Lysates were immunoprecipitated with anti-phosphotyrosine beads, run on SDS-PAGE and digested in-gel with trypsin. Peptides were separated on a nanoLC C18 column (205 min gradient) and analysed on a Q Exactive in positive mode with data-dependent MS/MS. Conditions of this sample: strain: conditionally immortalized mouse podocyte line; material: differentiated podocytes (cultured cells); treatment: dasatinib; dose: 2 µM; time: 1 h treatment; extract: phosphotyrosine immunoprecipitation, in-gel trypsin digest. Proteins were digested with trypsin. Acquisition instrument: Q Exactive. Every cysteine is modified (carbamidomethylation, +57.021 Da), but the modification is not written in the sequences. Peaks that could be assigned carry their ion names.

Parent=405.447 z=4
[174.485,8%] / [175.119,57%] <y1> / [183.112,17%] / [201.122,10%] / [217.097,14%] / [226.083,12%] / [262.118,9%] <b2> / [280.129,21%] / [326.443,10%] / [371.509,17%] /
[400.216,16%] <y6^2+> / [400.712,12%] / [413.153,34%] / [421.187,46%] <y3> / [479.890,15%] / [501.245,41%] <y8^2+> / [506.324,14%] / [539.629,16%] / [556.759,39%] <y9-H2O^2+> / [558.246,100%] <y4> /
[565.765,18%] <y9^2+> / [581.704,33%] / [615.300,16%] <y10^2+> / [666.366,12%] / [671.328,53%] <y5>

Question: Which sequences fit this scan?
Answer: FNQVESDKLHMDR, high, 99%

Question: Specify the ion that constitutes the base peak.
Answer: m/z 558.246 is labelled y4, which refers to the last 4 residues (HMDR), charge 1+.